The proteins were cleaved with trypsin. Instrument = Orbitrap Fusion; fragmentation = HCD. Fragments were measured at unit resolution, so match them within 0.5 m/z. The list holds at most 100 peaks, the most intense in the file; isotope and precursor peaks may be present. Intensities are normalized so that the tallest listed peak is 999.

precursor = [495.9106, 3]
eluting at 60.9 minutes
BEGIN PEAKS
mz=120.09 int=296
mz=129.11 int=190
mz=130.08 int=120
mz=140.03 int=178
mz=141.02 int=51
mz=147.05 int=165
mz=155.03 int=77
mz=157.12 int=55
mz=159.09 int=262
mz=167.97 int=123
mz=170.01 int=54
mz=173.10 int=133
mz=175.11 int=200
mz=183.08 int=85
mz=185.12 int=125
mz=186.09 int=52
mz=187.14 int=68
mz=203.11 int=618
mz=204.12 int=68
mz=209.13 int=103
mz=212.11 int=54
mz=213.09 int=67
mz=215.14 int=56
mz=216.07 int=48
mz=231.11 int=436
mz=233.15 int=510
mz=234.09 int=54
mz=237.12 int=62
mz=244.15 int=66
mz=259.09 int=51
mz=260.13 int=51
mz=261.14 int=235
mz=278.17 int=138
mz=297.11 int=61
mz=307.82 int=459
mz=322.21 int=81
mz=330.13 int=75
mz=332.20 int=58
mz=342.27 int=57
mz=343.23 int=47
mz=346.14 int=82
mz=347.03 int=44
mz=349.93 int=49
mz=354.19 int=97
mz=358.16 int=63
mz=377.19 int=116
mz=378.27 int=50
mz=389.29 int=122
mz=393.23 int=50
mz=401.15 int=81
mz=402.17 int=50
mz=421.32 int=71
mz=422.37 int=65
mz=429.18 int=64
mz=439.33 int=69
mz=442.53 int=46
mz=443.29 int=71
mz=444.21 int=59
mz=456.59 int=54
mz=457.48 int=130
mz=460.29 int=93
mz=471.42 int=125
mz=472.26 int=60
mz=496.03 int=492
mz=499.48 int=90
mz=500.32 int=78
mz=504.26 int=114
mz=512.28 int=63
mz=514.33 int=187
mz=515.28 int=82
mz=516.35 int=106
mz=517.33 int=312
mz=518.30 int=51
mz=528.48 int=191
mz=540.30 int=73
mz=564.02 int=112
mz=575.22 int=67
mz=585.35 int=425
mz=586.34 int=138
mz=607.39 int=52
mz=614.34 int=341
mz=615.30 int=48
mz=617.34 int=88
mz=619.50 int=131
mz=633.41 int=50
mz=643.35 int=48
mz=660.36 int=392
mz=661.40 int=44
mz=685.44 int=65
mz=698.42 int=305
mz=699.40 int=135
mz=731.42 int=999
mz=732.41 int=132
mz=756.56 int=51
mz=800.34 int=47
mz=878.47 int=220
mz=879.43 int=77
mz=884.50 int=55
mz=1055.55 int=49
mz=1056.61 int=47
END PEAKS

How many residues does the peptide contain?
It contains 14 residues.

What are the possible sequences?
1) TEEAGGGWIAHVMK (firm, 99%)

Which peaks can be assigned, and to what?
- a2+, 203.11
- b2+, 231.11
- y5+, 585.35
- y6+, 698.42
- immonium W, 159.09
- y2-NH3+, 261.14
- y10++, 528.48
- y1-H2O+, 129.11
- y4+, 514.33
- y1+, 147.05
- y5+ 13C, 586.34
- y2+, 278.17
- y6+ 13C, 699.40
- y12-H2O++, 619.50
- y8++, 471.42
- y3+, 377.19
- y11++, 564.02
- y4+ 13C, 515.28
- b2-H2O+, 213.09
- a3+, 332.20
- y7+, 884.50
- y2-H2O+, 260.13
- y10+, 1055.55

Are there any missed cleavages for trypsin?
No missed cleavages.

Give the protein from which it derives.
Ribonuclease R (rnr, A0A7Y7QSR1, Sphingomonas sanguinis), residues 125 to 138.